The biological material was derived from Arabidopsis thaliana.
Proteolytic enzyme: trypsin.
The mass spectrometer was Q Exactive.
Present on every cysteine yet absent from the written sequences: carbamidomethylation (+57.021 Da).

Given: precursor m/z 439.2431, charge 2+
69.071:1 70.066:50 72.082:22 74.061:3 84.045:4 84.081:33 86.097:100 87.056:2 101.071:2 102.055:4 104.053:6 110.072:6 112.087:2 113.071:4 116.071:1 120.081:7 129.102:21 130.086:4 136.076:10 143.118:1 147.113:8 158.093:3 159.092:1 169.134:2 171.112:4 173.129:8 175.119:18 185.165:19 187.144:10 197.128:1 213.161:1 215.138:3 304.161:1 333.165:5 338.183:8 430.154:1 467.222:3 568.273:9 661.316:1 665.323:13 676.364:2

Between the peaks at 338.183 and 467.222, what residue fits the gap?
With a residue mass of 129.043, glutamate (E) matches the gap of 129.039.

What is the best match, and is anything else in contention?
IVPTEYR, 99%

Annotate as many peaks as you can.
70.066: immonium P | 72.082: immonium V | 74.061: immonium T | 84.045: immonium E-H2O | 86.097: immonium L/I | 102.055: immonium E | 112.087: immonium R-NH3 | 136.076: immonium Y | 158.093: y1-NH3 | 169.134: internal VP-CO | 175.119: y1 | 185.165: a2 | 197.128: internal VP | 213.161: b2 | 333.165: y5²⁺ | 338.183: y2 | 467.222: y3 | 568.273: y4 | 665.323: y5

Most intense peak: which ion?
The peak at m/z 86.097 is assigned to immonium L/I, which represents the immonium ion of leucine or isoleucine.

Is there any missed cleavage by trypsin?
It has none.

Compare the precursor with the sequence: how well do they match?
Calculated m/z: 439.2425; error: +1.3 ppm.